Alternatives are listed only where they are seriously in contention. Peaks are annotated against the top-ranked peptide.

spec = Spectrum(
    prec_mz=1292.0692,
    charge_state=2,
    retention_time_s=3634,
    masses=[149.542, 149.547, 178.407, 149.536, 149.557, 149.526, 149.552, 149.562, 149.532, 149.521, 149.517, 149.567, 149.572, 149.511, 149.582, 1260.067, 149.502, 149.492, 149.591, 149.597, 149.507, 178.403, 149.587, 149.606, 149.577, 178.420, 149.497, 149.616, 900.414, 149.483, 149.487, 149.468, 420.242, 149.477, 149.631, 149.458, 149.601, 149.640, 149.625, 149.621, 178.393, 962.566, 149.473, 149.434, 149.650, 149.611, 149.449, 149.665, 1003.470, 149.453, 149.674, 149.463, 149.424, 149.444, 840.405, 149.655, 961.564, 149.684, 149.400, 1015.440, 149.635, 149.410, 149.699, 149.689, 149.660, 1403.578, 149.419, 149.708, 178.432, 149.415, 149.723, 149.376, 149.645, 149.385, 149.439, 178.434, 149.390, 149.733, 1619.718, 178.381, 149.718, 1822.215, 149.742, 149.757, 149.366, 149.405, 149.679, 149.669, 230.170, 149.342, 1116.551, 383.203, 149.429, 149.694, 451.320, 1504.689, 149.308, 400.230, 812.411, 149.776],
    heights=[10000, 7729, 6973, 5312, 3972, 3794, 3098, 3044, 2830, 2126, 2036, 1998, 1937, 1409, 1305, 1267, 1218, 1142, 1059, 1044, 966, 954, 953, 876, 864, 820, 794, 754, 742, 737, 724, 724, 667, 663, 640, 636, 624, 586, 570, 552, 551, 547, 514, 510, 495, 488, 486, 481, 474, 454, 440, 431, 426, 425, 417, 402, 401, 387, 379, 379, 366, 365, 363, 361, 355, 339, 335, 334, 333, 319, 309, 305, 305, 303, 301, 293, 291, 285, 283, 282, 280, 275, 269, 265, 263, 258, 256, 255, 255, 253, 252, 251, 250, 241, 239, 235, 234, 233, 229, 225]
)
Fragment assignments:
383.203	y3-NH3
400.230	y3
420.242	b1
812.411	a5
840.405	b5
900.414	y7-CH4SO
1003.470	b6
1015.440	y8-CH4SO
1116.551	b7
1260.067	precursor-CH4SO²⁺
1403.578	y11-CH4SO
1504.689	b10
1619.718	b11
Likeliest peptide: [TMTpro]-DAGYEYLC[Carbamidomethyl]IDDC[Carbamidomethyl]WM[Oxidation]APQR (90%)
Mass error: +1.5 ppm | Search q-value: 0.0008 | Organism: Homo sapiens | Measured neutral mass: 2582.124 Da | Order not shown by the fragments: A2-E5, C8-D10, C12-A15, P16-R18

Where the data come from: In terms of species, the sample is from Homo sapiens. The sample: strain: HCT116; material: cell lysate; extract: soluble fraction after 48-58 °C heat gradient; multiplexed treatments: water control, O-acetyl-ADP-ribose, ADP-ribose, nicotinamide, NAD, AMP (1 mM each). Peptides were produced with trypsin as the protease. Acquisition: HCD on Orbitrap Fusion Lumos.